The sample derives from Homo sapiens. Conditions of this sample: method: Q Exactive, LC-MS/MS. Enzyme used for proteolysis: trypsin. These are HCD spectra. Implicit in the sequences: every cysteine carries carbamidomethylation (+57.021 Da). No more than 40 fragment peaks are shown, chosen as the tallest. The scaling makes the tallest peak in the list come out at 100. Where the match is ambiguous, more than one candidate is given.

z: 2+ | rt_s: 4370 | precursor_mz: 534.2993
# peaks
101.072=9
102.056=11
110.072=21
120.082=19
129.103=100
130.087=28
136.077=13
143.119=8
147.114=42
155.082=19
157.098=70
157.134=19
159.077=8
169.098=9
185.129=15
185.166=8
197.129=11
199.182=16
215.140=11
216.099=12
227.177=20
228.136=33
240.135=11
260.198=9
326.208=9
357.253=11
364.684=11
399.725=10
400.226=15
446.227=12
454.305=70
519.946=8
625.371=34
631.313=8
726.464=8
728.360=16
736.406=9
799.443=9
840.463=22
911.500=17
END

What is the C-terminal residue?
Lysine, symbol K.

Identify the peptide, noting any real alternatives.
(carb)-LASQGNPPLK
Confidence: secure, 99%
Alternatives: none

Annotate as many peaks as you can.
y1: 147.114
y2: 260.198
y3: 357.253
y4: 454.305
y6: 625.371
y8: 840.463
y9: 911.500
b1: 157.098
b2: 228.136
y1-NH3: 130.087
y7-NH3: 736.406
a1: 129.103
AS internal: 159.077
SQ internal: 216.099
immonium Q: 101.072

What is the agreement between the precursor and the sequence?
Calculated m/z 534.2958 implies an error of +6.5 ppm.